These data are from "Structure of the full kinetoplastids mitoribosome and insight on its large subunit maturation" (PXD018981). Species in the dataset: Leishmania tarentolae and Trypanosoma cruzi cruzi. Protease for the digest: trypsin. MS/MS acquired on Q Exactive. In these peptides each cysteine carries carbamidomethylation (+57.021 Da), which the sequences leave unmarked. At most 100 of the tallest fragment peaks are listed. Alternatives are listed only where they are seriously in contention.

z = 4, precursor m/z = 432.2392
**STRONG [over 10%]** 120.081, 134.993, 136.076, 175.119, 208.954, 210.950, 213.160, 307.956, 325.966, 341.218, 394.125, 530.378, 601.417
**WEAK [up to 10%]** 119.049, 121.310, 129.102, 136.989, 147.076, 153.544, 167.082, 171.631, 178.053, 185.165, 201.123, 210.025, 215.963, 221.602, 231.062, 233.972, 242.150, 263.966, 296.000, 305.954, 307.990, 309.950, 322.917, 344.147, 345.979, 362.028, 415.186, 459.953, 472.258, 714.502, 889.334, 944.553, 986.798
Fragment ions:
y1 +R 175.119
y4 +VKK 530.378
y5 +A 601.417
y6 +L 714.502
y8 +DD 944.553
b2 +VL 213.160
b3 +Q 341.218
b4 +M 472.258
a2 185.165
int DD 231.062
int LQ 242.150
int DDL 344.147
int YDD 394.125
Imm-F 120.081
Imm-Y 136.076
Likeliest peptide: VLQMFYDDLAVKKR
Confidence: 0.99
Modified residues: none | Chemical formula: C79H128N20O21S | Backbone bonds with an ion: 8 of 13 | From protein: Uncharacterized protein (LtaPh_1500700, A0A640KBX9) | Position in protein: 146-159